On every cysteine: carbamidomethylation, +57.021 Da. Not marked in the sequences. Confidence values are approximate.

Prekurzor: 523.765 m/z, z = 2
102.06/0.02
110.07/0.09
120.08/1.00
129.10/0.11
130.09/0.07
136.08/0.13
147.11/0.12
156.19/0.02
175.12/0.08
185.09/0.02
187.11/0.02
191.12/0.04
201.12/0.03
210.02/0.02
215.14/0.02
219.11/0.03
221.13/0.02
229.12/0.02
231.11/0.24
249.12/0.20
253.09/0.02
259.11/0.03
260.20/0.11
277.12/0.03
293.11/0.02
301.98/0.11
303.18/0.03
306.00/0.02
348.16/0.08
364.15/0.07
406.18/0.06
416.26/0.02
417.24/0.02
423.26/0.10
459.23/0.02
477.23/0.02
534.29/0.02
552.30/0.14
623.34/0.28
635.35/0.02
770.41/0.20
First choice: EFFAEYLK (prob. 99%)
Modified residues: none; Chemical formula: C52H71N9O14; Calculated monoisotopic mass: 1045.5120 Da; Bond coverage: 6 of 7; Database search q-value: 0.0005; Precursor neutral mass: 1045.515 Da
Marked peaks: 102.06 is a1+, 120.08 is imm. F, 129.10 is y1-H2O+, 130.09 is y1-NH3+, 136.08 is imm. Y, 147.11 is y1+, 191.12 is internal FA-CO, 219.11 is internal FA, 249.12 is a2+, 259.11 is b2-H2O+, 260.20 is y2+, 277.12 is b2+, 293.11 is internal EY, 348.16 is internal FAE, 364.15 is internal AEY, 406.18 is b3-H2O+, 423.26 is y3+, 534.29 is y4-H2O+, 552.30 is y4+, 623.34 is y5+, 770.41 is y6+

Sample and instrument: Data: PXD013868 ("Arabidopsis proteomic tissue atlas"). Source organism: Arabidopsis thaliana. Recorded for this sample: strain: Columbia-0; genotype: wild type. Protein digestion was performed with trypsin. Data were collected with HCD fragmentation on Q Exactive HF.